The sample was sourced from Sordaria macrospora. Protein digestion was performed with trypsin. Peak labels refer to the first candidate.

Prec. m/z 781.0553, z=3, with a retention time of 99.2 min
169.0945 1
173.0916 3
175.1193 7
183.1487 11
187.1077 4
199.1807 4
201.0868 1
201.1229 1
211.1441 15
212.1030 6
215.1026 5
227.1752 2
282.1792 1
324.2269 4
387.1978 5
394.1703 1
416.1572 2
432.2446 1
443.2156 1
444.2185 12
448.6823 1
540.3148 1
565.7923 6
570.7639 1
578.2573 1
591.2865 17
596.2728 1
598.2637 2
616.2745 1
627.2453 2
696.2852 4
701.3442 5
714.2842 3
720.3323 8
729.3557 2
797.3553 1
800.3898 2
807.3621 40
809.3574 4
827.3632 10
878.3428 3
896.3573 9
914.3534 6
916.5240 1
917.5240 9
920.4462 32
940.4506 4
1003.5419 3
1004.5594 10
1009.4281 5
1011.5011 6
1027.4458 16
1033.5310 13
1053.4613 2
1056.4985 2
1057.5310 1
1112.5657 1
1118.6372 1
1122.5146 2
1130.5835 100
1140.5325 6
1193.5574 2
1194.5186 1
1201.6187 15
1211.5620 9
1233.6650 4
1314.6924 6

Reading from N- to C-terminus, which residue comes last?
Arginine (R).

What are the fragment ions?
y1 at 175.1193, y3 at 387.1978, y4 at 444.2185, y5 at 591.2865, y6 at 720.3323, y7 at 807.3621, y8 at 920.4462, y9 at 1033.5310, y10 at 1130.5835, y10 2+ at 565.7923, y11 at 1201.6187, y12 at 1314.6924, b2 at 201.0868, b6 at 596.2728, b10 at 1027.4458, b11 at 1140.5325, b12 at 1211.5620, y10-H2O at 1112.5657, b4-H2O at 394.1703, b6-H2O at 578.2573, b9-H2O at 896.3573, b10-H2O at 1009.4281, b11-H2O at 1122.5146, b12-H2O at 1193.5574, a2 at 173.0916, internal PL-CO at 183.1487, internal LL-CO at 199.1807, internal SL at 201.1229, internal PL at 211.1441, internal PN at 212.1030, internal LL at 227.1752, internal LAP at 282.1792, internal PLI at 324.2269, internal PSC(cam)A at 416.1572, internal PSC(cam)ASL at 616.2745

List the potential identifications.
EAPNPSC(cam)ASLLAPLISEFGPDR
Confidence: 0.99

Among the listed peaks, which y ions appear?
y1, y3, y4, y5, y6, y7, y8, y9, y10, y11 and y12.

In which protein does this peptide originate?
CDP-diacylglycerol--glycerol-3-phosphate 3-phosphatidyltransferase (SMACR_03212, A0A8S9A731), residues 140 to 161.